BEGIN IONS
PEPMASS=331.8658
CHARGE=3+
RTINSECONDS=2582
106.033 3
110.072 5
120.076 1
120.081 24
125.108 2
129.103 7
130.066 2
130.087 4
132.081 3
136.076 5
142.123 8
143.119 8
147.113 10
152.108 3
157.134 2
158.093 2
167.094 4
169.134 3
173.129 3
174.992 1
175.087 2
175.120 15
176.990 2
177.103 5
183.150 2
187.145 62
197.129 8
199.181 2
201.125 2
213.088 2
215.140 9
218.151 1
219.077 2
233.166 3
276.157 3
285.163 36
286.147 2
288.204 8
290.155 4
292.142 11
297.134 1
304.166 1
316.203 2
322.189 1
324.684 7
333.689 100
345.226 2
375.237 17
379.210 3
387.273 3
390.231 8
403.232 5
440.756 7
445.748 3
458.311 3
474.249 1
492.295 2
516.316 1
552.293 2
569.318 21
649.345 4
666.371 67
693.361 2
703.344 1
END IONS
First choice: LTLPH(+57.02)SIR
Confidence: 90%
Also possible: none close
Mods: carbamidomethylation on H5; Chemical formula: C44H76N14O12; Matched intensity: 73%; From protein: Ribosomal L1 domain-containing protein 1 (RSL1D1, O76021); Organism: Homo sapiens
Labelled peaks: 110.07: imm. H, 158.09: y1-NH3, 173.13: int. SI-CO, 175.12: y1, 187.15: a2, 197.13: b2-H2O, 201.13: int. SI, 215.14: b2, 276.16: y4-H2O++, 285.16: y4++, 288.20: y2, 292.14: int. PH(+57.02), 324.68: y5-H2O++, 333.69: y5++, 375.24: y3, 390.23: y6++, 440.76: y7++, 552.29: y4-NH3, 569.32: y4, 649.35: y5-NH3, 666.37: y5

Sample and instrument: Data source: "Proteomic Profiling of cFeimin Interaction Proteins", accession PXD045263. Sample origin: Homo sapiens. The study searches for proteins that bind cFeimin in human skeletal muscle cells. Flag-tagged cFeimin was overexpressed by adenoviral infection in HSkMC cells, pulled down with anti-Flag beads after 48 h of differentiation, and two SDS-PAGE gel regions were analysed by mass spectrometry. Sample details: strain: HSkMC; material: skeletal muscle cells; genotype: overexpression of Flag-tagged cFeimin; treatment: adenoviral infection; bait Flag-cFeimin; time: 48 h differentiation; extract: anti-Flag (DYKDDDK) agarose pull-down; fraction: gel region 50-75 kDa. The proteins were cleaved with trypsin. Instrument and fragmentation method: Orbitrap Fusion, HCD.